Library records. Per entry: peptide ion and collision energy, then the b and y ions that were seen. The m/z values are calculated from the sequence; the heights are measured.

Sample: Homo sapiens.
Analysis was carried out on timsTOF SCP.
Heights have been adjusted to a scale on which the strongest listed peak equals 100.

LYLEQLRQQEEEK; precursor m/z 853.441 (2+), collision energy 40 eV
mass=405.198;height=94.2 [y3+]
mass=534.241;height=79.8 [y4+]
mass=647.340;height=100.0 [b5+]
mass=760.424;height=66.4 [b6+]
mass=1172.642;height=43.3 [b9+]
mass=1429.728;height=50.0 [y11+]

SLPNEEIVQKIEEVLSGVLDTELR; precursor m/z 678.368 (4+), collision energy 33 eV
mass=633.320;height=98.8 [y5+]
mass=670.304;height=41.4 [b6+]
mass=746.404;height=73.6 [y6+]
mass=755.393;height=100.0 [b13++]
mass=783.388;height=28.7 [b7+]
mass=902.494;height=44.8 [y8+]

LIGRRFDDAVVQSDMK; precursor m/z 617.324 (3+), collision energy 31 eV
mass=278.153;height=47.6 [y2+]
mass=429.751;height=45.2 [b7++]
mass=487.264;height=100.0 [b8++]
mass=522.783;height=51.0 [b9++]
mass=572.317;height=83.6 [b10++]
mass=608.271;height=10.1 [y5+]
mass=621.851;height=32.2 [b11++]
mass=685.881;height=13.0 [b12++]
mass=707.339;height=32.2 [y6+]
mass=783.888;height=45.7 [y13++]
mass=786.910;height=70.7 [b14++]
mass=852.430;height=58.2 [b15++]
mass=877.445;height=31.2 [y8+]

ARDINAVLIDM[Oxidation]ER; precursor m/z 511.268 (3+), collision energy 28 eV
mass=340.158;height=22.7 [y5++]
mass=451.197;height=75.0 [y3+]
mass=566.224;height=62.1 [y4+]
mass=570.299;height=91.7 [b5+]
mass=641.337;height=76.5 [b6+]
mass=679.308;height=66.7 [y5+]
mass=740.405;height=100.0 [b7+]
mass=792.392;height=59.9 [y6+]
mass=853.489;height=63.6 [b8+]
mass=891.460;height=60.6 [y7+]

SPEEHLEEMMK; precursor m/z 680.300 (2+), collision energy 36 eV
mass=314.135;height=52.2 [b3+]
mass=409.194;height=98.9 [y3+]
mass=443.177;height=62.0 [b4+]
mass=538.236;height=100.0 [y4+]
mass=580.236;height=88.0 [b5+]
mass=667.279;height=68.5 [y5+]
mass=693.320;height=44.6 [b6+]
mass=780.363;height=59.8 [y6+]
mass=917.422;height=64.1 [y7+]
mass=951.405;height=48.9 [b8+]
mass=1213.486;height=47.8 [b10+]

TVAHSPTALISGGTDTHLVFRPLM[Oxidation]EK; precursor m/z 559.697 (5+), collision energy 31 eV
mass=395.218;height=40.3 [y6++]
mass=409.219;height=59.7 [b4+]
mass=423.191;height=19.4 [y3+]
mass=496.251;height=43.9 [b5+]
mass=633.328;height=69.8 [y5+]
mass=694.352;height=31.7 [b7+]
mass=751.395;height=100.0 [y12++]
mass=765.389;height=40.3 [b8+]
mass=878.473;height=63.3 [b9+]

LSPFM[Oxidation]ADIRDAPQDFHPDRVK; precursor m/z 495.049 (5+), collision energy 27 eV
mass=307.685;height=27.3 [y5++]
mass=376.214;height=100.0 [y6++]
mass=402.282;height=29.9 [y3+]
mass=445.245;height=31.2 [b4+]
mass=449.748;height=41.8 [y7++]
mass=507.262;height=24.7 [y8++]
mass=517.309;height=27.0 [y4+]
mass=571.291;height=31.2 [y9++]
mass=614.362;height=69.7 [y5+]
mass=619.817;height=31.2 [y10++]
mass=655.336;height=34.9 [y11++]
mass=712.849;height=40.8 [y12++]
mass=751.421;height=9.5 [y6+]
mass=940.474;height=33.9 [y16++]
mass=1013.516;height=32.9 [y8+]
mass=1141.575;height=17.4 [y9+]